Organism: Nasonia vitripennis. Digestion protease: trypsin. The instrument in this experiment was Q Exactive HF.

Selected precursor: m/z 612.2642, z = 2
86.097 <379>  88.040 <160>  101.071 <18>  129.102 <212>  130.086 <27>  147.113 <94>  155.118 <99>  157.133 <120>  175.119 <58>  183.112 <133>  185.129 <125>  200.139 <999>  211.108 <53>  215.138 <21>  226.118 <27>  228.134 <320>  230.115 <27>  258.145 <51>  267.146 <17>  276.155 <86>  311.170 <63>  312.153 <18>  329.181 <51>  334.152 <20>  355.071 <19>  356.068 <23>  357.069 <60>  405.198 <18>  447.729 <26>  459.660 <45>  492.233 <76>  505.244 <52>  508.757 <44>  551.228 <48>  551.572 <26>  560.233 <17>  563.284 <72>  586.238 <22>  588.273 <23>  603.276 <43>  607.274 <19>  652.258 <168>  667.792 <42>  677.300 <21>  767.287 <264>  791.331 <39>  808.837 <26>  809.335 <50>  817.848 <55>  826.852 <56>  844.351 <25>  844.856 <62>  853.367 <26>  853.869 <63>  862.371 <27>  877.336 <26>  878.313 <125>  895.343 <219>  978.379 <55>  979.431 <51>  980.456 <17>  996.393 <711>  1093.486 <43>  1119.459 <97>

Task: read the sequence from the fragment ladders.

The precursor, m/z 612.2642 with charge state 2+, has neutral mass 1222.514 Da.

y ladder as read from the C-terminus, with water plus a proton (19.018) as the base:
y1 147.113: +128.095 = K
y2 276.155: +129.042 = E
y3 405.198: +129.043 = E
y4 492.233: +87.035 = S
y5 652.258: +160.025 = C(+57.02)
y6 767.287: +115.029 = D
y7 895.343: +128.056 = Q
y8 996.393: +101.050 = T
Remaining mass between the last y ion and MH+: 227.13 = possibly A + R, or L/I + N, or Q + V

b ladder, starting at 1.007 for a proton, read from the N-terminus:
b2 228.134: +227.127 = possibly A + R, or L/I + N, or Q + V
b3 329.181: +101.047 = T

Reading, N- to C-terminus: [227.127 Da]TQDC[+57.0215]SEEK (unresolved stretches are given as masses).

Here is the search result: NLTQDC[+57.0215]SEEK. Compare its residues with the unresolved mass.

NL weighs 227.127, for the gap of 227.127.
Peptide mass: 1222.514 Da (calculated).

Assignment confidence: very high
Annotation: imm. L/I at 86.097; imm. D at 88.040; imm. Q at 101.071; y1-H2O at 129.102; y1-NH3 at 130.086; y1 at 147.113; a2 at 200.139; b2-NH3 at 211.108; int LT at 215.138; b2 at 228.134; int TQ at 230.115; y2-H2O at 258.145; y2 at 276.155; b3-H2O at 311.170; b3-NH3 at 312.153; b3 at 329.181; y3 at 405.198; y4 at 492.233; y5 at 652.258; y6 at 767.287; y7-H2O at 877.336; y7-NH3 at 878.313; y7 at 895.343; y8-H2O at 978.379; y8 at 996.393